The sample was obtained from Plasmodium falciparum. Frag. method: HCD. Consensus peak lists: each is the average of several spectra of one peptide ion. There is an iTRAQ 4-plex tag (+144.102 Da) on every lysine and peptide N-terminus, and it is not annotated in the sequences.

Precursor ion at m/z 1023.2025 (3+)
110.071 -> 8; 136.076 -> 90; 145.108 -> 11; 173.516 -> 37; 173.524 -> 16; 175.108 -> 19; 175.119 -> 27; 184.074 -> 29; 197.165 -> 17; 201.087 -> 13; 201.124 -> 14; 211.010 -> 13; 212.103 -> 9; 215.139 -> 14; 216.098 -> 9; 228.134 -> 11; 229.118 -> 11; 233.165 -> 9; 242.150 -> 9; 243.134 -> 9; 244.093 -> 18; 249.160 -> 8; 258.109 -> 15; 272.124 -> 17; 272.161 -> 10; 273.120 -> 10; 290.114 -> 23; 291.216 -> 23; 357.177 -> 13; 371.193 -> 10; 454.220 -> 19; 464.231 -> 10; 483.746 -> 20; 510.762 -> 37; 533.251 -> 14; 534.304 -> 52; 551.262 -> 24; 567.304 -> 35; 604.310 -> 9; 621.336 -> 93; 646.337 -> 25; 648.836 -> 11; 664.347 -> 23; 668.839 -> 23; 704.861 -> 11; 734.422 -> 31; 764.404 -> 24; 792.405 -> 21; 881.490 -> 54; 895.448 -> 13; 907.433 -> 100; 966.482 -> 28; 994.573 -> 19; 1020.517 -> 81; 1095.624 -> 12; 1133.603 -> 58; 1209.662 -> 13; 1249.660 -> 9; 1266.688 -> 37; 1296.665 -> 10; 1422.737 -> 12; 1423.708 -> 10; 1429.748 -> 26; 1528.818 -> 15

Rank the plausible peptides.
STMSIQDLLYGSVVYGNTLFISPYVR
Confidence: almost certain, 99%
Competing matches: none found

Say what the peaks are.
136.076 [Y immonium], 145.108 [whole tag], 175.119 [y1], 201.124 [int SI], 215.139 [int TL], 216.098 [int NT], 229.118 [int DL], 242.150 [int IQ], 244.093 [int QD], 273.120 [int GNT], 357.177 [int IQD], 464.231 [b3], 533.251 [b4-H2O], 534.304 [y4], 551.262 [b4], 604.310 [y5-NH3], 621.336 [y5], 646.337 [b5-H2O], 664.347 [b5], 734.422 [y6], 764.404 [a6], 792.405 [b6], 881.490 [y7], 907.433 [b7], 994.573 [y8], 1020.517 [b8], 1095.624 [y9], 1133.603 [b9], 1209.662 [y10], 1249.660 [y11-NH3], 1266.688 [y11], 1296.665 [b10], 1429.748 [y12], 1528.818 [y13]

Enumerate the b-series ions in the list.
b3, b4, b5, b6, b7, b8, b9 and b10.

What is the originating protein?
Merozoite surface protein P41 (PF41, Q8I1Y0), residues 79 to 104.

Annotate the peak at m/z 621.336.
The ion observed at m/z 621.336 is y5. It represents the last 5 residues (SPYVR), charge 1+.